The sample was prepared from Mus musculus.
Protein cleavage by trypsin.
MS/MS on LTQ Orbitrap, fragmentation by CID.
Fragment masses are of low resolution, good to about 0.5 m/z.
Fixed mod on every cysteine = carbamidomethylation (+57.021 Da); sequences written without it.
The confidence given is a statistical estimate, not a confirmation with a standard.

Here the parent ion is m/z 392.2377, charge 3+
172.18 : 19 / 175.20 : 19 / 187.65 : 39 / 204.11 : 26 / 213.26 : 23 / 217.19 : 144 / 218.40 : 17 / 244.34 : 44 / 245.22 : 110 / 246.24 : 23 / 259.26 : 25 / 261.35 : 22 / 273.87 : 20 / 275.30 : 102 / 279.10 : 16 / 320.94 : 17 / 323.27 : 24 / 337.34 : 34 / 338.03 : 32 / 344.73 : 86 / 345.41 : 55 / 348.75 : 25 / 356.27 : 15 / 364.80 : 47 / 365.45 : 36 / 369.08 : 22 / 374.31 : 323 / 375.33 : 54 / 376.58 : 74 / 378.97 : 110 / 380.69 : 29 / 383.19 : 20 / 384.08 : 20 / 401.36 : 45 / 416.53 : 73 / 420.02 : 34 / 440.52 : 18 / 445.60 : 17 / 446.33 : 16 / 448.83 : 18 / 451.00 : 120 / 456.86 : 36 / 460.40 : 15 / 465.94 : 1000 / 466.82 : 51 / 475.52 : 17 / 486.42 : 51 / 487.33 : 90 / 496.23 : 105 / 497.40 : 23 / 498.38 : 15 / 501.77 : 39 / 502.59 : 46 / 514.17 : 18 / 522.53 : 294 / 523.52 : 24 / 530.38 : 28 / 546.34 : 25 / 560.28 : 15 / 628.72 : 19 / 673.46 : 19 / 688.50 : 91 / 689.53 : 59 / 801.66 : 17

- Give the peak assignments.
  275.30 (y3 +AGK) | 374.31 (y4 +V) | 487.33 (y5 +I) | 244.34 (y5^2+) | 673.46 (y6 +W) | 337.34 (y6^2+) | 688.50 (b5) | 344.73 (b5^2+) | 401.36 (b6^2+ +I) | 451.00 (b7^2+ +V) | 486.42 (b8^2+ +A) | 375.33 (y4 isotope)

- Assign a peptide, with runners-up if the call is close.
  KPIYWIVAGK
Estimated probability: 99%
Other possibilities: none

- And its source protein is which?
  Syndetin (Vps50, Q8CI71), residues 778 to 787.

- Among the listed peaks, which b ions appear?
  b5, b6, b7 and b8.

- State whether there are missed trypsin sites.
  Zero.